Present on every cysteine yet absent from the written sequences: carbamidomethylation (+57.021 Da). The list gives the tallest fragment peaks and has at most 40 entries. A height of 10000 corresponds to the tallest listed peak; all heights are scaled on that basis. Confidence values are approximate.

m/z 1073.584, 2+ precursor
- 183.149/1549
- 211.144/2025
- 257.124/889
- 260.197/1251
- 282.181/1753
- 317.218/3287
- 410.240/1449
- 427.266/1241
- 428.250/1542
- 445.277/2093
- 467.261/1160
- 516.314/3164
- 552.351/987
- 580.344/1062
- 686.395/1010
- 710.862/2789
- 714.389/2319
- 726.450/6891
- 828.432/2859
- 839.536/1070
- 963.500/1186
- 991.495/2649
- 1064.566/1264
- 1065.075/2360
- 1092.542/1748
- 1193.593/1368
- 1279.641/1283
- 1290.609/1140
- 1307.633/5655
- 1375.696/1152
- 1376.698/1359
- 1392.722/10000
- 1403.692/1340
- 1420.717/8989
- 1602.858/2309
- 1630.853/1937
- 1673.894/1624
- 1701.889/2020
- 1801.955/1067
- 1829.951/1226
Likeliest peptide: RQTNTINYTTNLPLAQGIK
Reliability: 99%
Modified residues: none; Elemental formula: C93H156N28O30; Monoisotopic mass: 2145.1542 Da; Matched intensity: 95%; Cleavages seen: 11 of 18; Protein's organism: Flavobacterium johnsoniae; Neutral mass: 2145.153 Da; Stretches of unproven order: R1-I6, P13-L14, I18-K19
Annotation:
| m/z | ion |
|---|---|
| 1392.722 | a_12+ |
| 1420.717 | b_12+ |
| 726.450 | y_7+ |
| 1307.633 | b_11+ |
| 317.218 | y_3+ |
| 516.314 | y_5+ |
| 828.432 | b_7+ |
| 710.862 | b_12++ |
| 991.495 | b_8+ |
| 1065.075 | parent-NH3++ |
| 714.389 | b_6+ |
| 1602.858 | a_14+ |
| 445.277 | y_4+ |
| 211.144 | int. LP |
| 1701.889 | b_15+ |
| 1630.853 | b_14+ |
| 282.181 | int. PLA |
| 1092.542 | b_9+ |
| 1673.894 | a_15+ |
| 183.149 | int. LP-CO |
| 428.250 | y_4-NH3+ |
| 410.240 | int. PLAQ |
| 1193.593 | b_10+ |
| 1403.692 | b_12-NH3+ |
| 1279.641 | a_11+ |
| 260.197 | y_2+ |
| 427.266 | y_4-H2O+ |
| 1829.951 | b_16+ |
| 963.500 | a_8+ |
| 467.261 | int. PLAQG |
| 1290.609 | b_11-NH3+ |
| 839.536 | y_8+ |
| 1801.955 | a_16+ |
| 580.344 | int. PLAQGI |
| 686.395 | a_6+ |
| 257.124 | int. AQG |

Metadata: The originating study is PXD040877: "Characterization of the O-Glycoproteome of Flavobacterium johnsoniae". In terms of species, the sample is from Flavobacterium johnsoniae UW101. The digest was prepared with trypsin. Note that the instrument was Orbitrap Fusion Lumos.